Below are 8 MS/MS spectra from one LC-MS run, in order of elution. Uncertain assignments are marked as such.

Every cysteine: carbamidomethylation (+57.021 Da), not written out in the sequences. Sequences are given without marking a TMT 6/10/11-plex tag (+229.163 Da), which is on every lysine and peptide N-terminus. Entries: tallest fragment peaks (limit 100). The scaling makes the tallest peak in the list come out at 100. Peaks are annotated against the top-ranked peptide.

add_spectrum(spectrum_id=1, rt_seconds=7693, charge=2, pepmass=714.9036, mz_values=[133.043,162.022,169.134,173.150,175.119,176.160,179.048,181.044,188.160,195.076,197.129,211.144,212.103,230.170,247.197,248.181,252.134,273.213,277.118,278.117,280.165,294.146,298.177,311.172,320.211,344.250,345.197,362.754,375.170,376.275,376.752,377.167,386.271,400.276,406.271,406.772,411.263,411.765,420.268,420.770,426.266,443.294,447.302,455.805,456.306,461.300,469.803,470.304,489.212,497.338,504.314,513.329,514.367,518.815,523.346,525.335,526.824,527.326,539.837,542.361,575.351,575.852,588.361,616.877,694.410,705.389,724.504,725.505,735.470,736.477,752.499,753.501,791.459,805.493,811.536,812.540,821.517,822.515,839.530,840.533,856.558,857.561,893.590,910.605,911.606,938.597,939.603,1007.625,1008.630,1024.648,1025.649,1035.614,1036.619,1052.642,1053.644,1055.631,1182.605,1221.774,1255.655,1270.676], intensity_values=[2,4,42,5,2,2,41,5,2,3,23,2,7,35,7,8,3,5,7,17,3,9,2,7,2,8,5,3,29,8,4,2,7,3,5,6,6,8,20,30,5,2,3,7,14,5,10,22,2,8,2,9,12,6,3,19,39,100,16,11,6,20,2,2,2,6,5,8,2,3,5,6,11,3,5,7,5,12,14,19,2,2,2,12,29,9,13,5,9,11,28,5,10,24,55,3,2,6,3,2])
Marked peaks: 133.043 is imm. C(cam), 179.048 is y1, 230.170 is intact tag, 278.117 is y2, 280.165 is int. PLS-H2O, 298.177 is int. PLS, 311.172 is int. VNP, 375.170 is y3, 376.752 is b5++, 386.271 is b1, 411.263 is b6-H2O++, 411.765 is b6-H2O++ isotope, 420.268 is b6++, 420.770 is b6++ isotope, 426.266 is b2-NH3, 443.294 is b2, 469.803 is b7++, 470.304 is b7++ isotope, 489.212 is y4, 514.367 is a3, 525.335 is b3-NH3, 526.824 is b8++, 527.326 is b8++ isotope, 542.361 is b3, 575.351 is b9++, 575.852 is b9++ isotope, 705.389 is precursor-NH3++, 724.504 is a5, 725.505 is a5 isotope, 735.470 is b5-NH3, 736.477 is b5-NH3 isotope, 752.499 is b5, 753.501 is b5 isotope, 811.536 is a6, 812.540 is a6 isotope, 821.517 is b6-H2O, 822.515 is b6-H2O isotope, 839.530 is b6, 840.533 is b6 isotope, 910.605 is a7, 911.606 is a7 isotope, 938.597 is b7, 939.603 is b7 isotope, 1024.648 is a8, 1025.649 is a8 isotope, 1035.614 is b8-NH3, 1036.619 is b8-NH3 isotope, 1052.642 is b8, 1053.644 is b8 isotope
Sequence: RGVPLSVNPVC picked at isotope +2 (prob. 0.90)
Theoretical neutral mass: 1425.7965 Da
Explained intensity: 71%
Cleavages seen: 9 of 10

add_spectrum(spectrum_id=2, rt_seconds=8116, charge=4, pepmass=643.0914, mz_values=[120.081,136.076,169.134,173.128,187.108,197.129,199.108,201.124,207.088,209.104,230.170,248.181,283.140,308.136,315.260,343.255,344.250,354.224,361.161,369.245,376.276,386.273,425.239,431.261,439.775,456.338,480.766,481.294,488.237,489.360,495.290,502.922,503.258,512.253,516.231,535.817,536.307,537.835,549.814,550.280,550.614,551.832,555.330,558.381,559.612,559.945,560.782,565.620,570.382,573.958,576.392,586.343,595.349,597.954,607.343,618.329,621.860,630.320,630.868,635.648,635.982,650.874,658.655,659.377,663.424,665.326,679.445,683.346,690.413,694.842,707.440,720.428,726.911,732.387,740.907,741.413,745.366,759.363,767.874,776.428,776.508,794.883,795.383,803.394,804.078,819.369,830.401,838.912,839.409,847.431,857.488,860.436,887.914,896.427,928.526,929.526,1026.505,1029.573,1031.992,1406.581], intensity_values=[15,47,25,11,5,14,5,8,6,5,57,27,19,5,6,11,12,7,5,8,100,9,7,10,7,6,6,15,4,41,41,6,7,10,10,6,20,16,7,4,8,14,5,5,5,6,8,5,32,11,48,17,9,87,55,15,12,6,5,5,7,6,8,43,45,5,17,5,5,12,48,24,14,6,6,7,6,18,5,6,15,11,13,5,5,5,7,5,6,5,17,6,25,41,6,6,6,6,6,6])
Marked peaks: 120.081 is imm. F, 230.170 is intact tag, 376.276 is y1, 386.273 is b1, 480.766 is b6++, 489.360 is y2, 512.253 is b10+++, 558.381 is y3-H2O, 559.612 is b12+++, 559.945 is b12+++ isotope, 560.782 is b7++, 576.392 is y3, 597.954 is b13+++, 630.320 is b8-NH3++, 635.648 is b14+++, 635.982 is b14+++ isotope, 663.424 is y4, 683.346 is b4-NH3, 694.842 is b9-NH3++, 759.363 is b10-NH3++, 767.874 is b10++, 776.508 is y5, 794.883 is b11-NH3++, 795.383 is b11-NH3++ isotope, 803.394 is b11++, 838.912 is b12++, 839.409 is b12++ isotope, 887.914 is b13-NH3++, 896.427 is b13++
Sequence: RPGCFLCREEAADLSSLK picked at isotope +2 (prob. 0.99)
Theoretical neutral mass: 2566.3402 Da
Explained intensity: 42%
Cleavages seen: 11 of 17

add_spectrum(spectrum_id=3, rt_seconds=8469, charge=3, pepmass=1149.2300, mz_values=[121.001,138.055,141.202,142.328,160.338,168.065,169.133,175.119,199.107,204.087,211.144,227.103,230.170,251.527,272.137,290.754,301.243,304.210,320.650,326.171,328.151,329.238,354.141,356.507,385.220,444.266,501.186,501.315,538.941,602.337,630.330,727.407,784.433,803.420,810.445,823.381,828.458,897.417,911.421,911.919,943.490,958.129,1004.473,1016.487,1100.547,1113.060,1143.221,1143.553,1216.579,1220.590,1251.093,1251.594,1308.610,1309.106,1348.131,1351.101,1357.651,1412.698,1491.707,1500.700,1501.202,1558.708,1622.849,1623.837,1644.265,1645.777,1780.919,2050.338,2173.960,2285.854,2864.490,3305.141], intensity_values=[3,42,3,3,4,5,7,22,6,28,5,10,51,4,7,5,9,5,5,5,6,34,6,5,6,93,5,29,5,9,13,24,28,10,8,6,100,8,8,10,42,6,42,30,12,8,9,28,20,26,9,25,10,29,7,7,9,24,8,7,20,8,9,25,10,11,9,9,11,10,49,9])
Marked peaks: 175.119 is y1, 199.107 is int. TP, 211.144 is int. PL, 227.103 is int. PE, 230.170 is intact tag, 272.137 is y2-NH3, 301.243 is a1, 326.171 is int. PEV, 328.151 is int. TPE, 329.238 is b1, 385.220 is y3-NH3, 444.266 is b2, 501.315 is y4, 602.337 is a4, 630.330 is b4, 727.407 is y6, 810.445 is y7-H2O, 823.381 is b14-H2O++, 828.458 is y7, 911.421 is b16++, 911.919 is b16++ isotope, 943.490 is y8, 1004.473 is b8, 1016.487 is b18++, 1216.579 is y11, 1220.590 is y23++, 1251.093 is b23++, 1251.594 is b23++ isotope, 1308.610 is b24++, 1309.106 is b24++ isotope, 1412.698 is y13, 1491.707 is y29-H2O++, 1500.700 is y29++, 1501.202 is y29++ isotope, 1622.849 is y15, 1780.919 is y17
Sequence: VDGETASDSESRAESAPLPVSADDTPEVLNR picked at isotope +2 (prob. 0.90)
Theoretical neutral mass: 3442.6539 Da
Explained intensity: 65%
Cleavages seen: 13 of 30

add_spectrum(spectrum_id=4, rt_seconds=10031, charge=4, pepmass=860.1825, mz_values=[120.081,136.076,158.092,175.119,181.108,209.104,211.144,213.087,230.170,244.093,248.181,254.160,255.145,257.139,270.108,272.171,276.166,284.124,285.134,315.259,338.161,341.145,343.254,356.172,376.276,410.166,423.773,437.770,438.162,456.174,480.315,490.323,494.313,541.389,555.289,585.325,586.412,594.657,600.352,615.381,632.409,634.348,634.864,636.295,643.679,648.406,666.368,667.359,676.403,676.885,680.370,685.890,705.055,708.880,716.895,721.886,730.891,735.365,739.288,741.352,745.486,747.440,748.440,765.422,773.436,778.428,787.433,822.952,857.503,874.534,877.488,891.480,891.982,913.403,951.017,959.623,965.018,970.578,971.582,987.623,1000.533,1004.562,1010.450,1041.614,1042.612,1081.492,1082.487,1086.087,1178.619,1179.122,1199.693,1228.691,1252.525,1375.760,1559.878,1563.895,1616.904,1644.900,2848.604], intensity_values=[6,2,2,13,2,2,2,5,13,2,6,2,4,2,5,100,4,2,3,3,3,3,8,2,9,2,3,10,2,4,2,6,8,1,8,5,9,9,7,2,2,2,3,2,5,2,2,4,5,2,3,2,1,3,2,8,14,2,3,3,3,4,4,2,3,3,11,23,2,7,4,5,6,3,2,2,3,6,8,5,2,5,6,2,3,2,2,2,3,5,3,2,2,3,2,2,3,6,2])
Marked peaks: 120.081 is imm. F, 158.092 is y1-NH3, 175.119 is y1, 181.108 is int. AH-CO, 209.104 is int. AH, 211.144 is int. LP, 213.087 is int. PD, 230.170 is intact tag, 244.093 is int. GAD, 254.160 is y2-H2O, 255.145 is y2-NH3, 257.139 is int. HF-CO, 270.108 is int. PGD, 272.171 is y2, 284.124 is int. DAP, 285.134 is int. HF, 341.145 is int. DAPG, 356.172 is int. AHF, 437.770 is b5++, 456.174 is int. PGDAD, 494.313 is b6++, 555.289 is y5, 594.657 is b13+++, 600.352 is b8++, 615.381 is b3-NH3, 632.409 is b3, 643.679 is b14+++, 667.359 is b15+++, 680.370 is b9++, 705.055 is b16+++, 721.886 is b10-H2O++, 730.891 is b10++, 741.352 is y7, 745.486 is b4, 778.428 is b11-H2O++, 787.433 is b11++, 822.952 is b12++, 857.503 is b5-NH3, 874.534 is b5, 891.480 is b13++, 891.982 is b13++ isotope, 913.403 is y9, 959.623 is a6, 965.018 is b14++, 987.623 is b6, 1000.533 is b15++, 1010.450 is y10, 1081.492 is y11, 1082.487 is y11 isotope, 1178.619 is b19++, 1179.122 is b19++ isotope, 1199.693 is b8, 1616.904 is a12, 1644.900 is b12
Sequence: RFVLELPDCTLAHFALGADAPGDADAPDPR picked at isotope +1 (prob. 0.99)
Theoretical neutral mass: 3435.7084 Da
Explained intensity: 71%
Cleavages seen: 20 of 29

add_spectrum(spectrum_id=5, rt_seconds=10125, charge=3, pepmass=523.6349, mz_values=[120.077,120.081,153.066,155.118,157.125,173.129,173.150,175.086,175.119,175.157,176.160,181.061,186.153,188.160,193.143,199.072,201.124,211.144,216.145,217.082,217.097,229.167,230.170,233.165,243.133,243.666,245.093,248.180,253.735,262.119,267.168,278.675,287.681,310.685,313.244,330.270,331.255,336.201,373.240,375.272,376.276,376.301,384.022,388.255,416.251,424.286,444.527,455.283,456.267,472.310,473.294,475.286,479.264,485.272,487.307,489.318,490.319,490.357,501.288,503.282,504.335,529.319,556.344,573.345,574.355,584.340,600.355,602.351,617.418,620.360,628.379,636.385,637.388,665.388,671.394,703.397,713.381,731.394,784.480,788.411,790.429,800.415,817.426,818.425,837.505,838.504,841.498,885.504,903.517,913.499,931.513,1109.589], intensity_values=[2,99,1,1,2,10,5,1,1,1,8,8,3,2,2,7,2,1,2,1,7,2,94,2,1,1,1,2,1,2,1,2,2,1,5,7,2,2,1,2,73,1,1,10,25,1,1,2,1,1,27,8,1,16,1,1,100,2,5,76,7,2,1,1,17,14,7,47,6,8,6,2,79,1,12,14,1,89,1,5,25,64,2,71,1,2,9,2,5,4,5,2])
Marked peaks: 120.081 is imm. F, 173.129 is int. SI-CO, 199.072 is int. ES-H2O, 201.124 is int. SI, 217.082 is int. ES, 230.170 is intact tag, 262.119 is int. FN, 310.685 is y3-NH3++, 376.276 is y1, 388.255 is a1, 416.251 is b1, 472.310 is y2-H2O, 473.294 is y2-NH3, 475.286 is a2, 485.272 is b2-H2O, 490.319 is y2, 503.282 is b2, 574.355 is a3, 584.340 is b3-H2O, 602.351 is b3, 620.360 is y3-NH3, 637.388 is y3, 703.397 is a4, 713.381 is b4-H2O, 731.394 is b4, 790.429 is a5, 800.415 is b5-H2O, 818.425 is b5, 837.505 is y5, 838.504 is y5 isotope, 903.517 is a6, 913.499 is b6-H2O, 931.513 is b6
Sequence: WSVESIFNK picked at isotope +1 (prob. 0.99)
Theoretical neutral mass: 1566.8812 Da
Explained intensity: 86%
Cleavages seen: 8 of 8

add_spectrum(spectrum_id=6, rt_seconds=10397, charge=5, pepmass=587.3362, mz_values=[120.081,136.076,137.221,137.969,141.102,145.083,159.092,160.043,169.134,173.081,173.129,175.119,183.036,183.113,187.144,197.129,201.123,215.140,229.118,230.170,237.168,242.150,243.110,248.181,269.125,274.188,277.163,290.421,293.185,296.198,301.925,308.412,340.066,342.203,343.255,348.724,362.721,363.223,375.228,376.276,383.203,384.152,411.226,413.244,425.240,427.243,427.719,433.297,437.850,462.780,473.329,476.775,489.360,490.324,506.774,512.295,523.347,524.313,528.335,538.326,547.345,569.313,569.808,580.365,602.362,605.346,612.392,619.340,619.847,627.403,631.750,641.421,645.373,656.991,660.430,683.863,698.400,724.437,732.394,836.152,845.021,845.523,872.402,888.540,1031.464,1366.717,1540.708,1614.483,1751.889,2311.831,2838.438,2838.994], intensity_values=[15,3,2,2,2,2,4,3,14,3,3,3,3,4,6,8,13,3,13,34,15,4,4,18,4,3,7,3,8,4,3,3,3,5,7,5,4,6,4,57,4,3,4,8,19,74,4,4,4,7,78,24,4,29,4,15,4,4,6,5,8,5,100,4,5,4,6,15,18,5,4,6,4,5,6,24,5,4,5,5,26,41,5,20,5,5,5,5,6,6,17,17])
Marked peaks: 120.081 is imm. F, 169.134 is int. PV-CO, 173.129 is int. VT-CO, 183.113 is int. VT-H2O, 187.144 is int. TI-CO, 197.129 is int. PV, 201.123 is int. VT, 215.140 is int. TI, 229.118 is int. EV, 230.170 is intact tag, 237.168 is y2++, 242.150 is int. IQ, 243.110 is int. QN, 342.203 is int. LDL, 343.255 is b1, 362.721 is b4++, 363.223 is b4++ isotope, 376.276 is y1, 425.240 is int. VEPV, 427.243 is b5++, 473.329 is y2, 476.775 is b6++, 490.324 is b2, 512.295 is b7++, 538.326 is int. PVLDL, 569.808 is b8++, 619.340 is b9++, 619.847 is b9++ isotope, 683.863 is b10++, 698.400 is y4-NH3, 724.437 is b4, 732.394 is b11++, 1366.717 is b10
Sequence: LFPHEVADVEPVLDLVTIQNPK picked at isotope +1 (prob. 0.75); LFPHEVADVEPVLDLVTIQN[+0.9840]PK (prob. 0.20)

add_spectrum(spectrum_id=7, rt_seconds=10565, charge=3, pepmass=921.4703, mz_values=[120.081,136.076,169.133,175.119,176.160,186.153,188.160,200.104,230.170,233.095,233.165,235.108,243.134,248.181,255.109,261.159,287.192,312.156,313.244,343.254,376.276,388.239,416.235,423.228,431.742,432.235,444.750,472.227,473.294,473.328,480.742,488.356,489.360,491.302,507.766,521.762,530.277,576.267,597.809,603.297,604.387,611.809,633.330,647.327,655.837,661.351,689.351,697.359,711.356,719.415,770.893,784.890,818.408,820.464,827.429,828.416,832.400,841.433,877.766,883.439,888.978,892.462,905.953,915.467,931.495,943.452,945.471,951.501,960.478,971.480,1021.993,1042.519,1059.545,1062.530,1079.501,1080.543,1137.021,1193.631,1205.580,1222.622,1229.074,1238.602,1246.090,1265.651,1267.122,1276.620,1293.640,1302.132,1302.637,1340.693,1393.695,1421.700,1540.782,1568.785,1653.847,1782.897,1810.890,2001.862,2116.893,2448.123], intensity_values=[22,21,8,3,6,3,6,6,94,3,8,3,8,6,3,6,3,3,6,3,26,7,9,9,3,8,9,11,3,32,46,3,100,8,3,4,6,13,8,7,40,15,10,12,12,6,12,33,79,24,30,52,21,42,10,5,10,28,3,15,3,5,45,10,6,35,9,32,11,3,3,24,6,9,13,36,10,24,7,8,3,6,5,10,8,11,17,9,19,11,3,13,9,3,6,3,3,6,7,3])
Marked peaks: 120.081 is imm. F, 136.076 is imm. Y, 200.104 is int. AQ, 230.170 is intact tag, 233.095 is int. MT, 233.165 is int. FL-CO, 235.108 is int. YA, 243.134 is int. LE, 261.159 is int. FL, 287.192 is b1, 388.239 is a2, 416.235 is b2, 423.228 is b5++, 472.227 is b6-NH3++, 473.294 is int. DK, 480.742 is b6++, 489.360 is y2, 521.762 is b7-NH3++, 530.277 is b7++, 576.267 is b3, 603.297 is b8-NH3++, 604.387 is y3, 611.809 is b8++, 647.327 is b9++, 661.351 is a4, 689.351 is b4, 711.356 is b10++, 719.415 is y4, 784.890 is b11++, 820.464 is y5, 828.416 is b5-NH3, 841.433 is b12++, 892.462 is y13-H2O++, 905.953 is b13++, 915.467 is precursor-NH3+++, 943.452 is b6-NH3, 951.501 is y6, 960.478 is b6, 971.480 is b14++, 1021.993 is b15++, 1042.519 is b7-NH3, 1059.545 is b7, 1062.530 is y7-H2O, 1079.501 is b16++, 1080.543 is y7, 1137.021 is b17++, 1193.631 is y8, 1205.580 is b8-NH3, 1265.651 is a9, 1276.620 is b9-NH3, 1293.640 is b9, 1340.693 is y9, 1421.700 is b10, 1540.782 is a11, 1568.785 is b11, 1782.897 is a13, 1810.890 is b13
Sequence: GECIRDVYAQFLEMTDDKL picked at isotope +1 (prob. 0.99)
Theoretical neutral mass: 2760.3868 Da
Explained intensity: 73%
Cleavages seen: 17 of 18

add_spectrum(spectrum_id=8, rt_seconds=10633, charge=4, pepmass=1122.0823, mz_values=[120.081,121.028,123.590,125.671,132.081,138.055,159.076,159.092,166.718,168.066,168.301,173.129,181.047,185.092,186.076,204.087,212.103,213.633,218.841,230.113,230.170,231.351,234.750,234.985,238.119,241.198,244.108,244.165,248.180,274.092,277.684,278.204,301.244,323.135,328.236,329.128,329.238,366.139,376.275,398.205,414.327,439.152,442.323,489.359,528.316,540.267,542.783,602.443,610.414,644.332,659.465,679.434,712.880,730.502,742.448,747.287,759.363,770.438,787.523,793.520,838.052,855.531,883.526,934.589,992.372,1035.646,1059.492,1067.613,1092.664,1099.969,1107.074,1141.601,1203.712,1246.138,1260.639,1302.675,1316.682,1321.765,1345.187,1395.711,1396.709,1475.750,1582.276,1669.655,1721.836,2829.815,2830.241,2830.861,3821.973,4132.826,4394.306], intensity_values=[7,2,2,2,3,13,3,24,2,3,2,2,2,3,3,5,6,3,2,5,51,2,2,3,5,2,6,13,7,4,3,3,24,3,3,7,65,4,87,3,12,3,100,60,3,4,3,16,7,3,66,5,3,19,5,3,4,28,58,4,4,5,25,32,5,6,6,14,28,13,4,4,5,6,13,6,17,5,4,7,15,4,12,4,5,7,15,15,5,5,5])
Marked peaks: 120.081 is imm. F, 159.076 is int. TG, 159.092 is imm. W, 185.092 is int. PS, 212.103 is int. TQ-H2O, 230.113 is int. TQ, 230.170 is intact tag, 244.108 is int. GW, 301.244 is a1, 329.128 is int. PAC, 329.238 is b1, 376.275 is y1, 414.327 is a2, 442.323 is b2, 489.359 is y2, 602.443 is y3, 610.414 is b4, 659.465 is y4, 730.502 is y5, 742.448 is a5, 770.438 is b5, 787.523 is y6, 855.531 is a6, 883.526 is b6, 934.589 is y7, 1035.646 is y8, 1067.613 is b8, 1092.664 is y9, 1107.074 is b18++, 1321.765 is y11, 1582.276 is b26++
Sequence: VIPACLPSPN[+0.9840]YVVADRTECFITGWGETQGTFGAGLLK picked at isotope +1 (prob. 0.80); VIPACLPSPNYVVADRTECFITGWGETQGTFGAGLLK picked at isotope +2 (prob. 0.05)

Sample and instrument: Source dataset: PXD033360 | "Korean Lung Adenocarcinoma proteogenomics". Taxonomy: Homo sapiens. Recorded for this sample: material: lung tissue; clinical group: never-smoker lung adenocarcinoma without EGFR or ALK alteration; extract: tryptic peptides, high-pH reversed-phase fraction, global proteome; fraction: 24. Digestion: trypsin. The spectra come from Q Exactive, and fragmentation was by HCD.